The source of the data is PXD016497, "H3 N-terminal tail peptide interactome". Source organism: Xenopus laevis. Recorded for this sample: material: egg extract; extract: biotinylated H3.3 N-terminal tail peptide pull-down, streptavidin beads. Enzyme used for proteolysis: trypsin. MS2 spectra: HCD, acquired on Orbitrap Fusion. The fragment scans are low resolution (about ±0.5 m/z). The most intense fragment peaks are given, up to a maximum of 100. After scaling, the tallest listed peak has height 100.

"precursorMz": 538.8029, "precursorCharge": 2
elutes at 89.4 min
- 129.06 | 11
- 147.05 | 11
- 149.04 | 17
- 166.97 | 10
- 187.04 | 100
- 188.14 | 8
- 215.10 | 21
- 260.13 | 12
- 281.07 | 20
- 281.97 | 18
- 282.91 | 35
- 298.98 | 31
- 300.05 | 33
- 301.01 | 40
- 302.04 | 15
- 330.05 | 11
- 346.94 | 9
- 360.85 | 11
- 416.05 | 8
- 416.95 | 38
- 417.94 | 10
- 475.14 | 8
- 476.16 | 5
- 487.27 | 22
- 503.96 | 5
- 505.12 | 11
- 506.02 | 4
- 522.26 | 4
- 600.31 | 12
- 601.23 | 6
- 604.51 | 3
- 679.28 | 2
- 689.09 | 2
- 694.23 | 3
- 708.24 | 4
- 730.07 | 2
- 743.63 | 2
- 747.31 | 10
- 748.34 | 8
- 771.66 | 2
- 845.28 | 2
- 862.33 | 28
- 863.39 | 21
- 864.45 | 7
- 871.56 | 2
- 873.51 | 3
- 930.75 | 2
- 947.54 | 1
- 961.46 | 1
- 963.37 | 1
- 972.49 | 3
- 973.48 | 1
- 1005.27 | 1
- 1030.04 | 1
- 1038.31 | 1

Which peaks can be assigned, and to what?
y1-18 129.06
y1 147.05
a2 187.04
b2 215.10
y2 260.13
y5^2 301.01
b3 330.05
y4 487.27
y5 600.31
y5 iso1 601.23
y6 747.31
y7 862.33
y8 961.46

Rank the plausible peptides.
DVDFLVQLK
Probability correct: 0.99

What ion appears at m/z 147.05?
The signal at m/z 147.05 is annotated y1: the last residue (K), charge 1+.

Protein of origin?
Phosphatidylinositol 5-phosphate 4-kinase type-2 gamma (pip4k2c, Q5PQ01), residues 273 to 281; number of other genes with the same peptide: 2.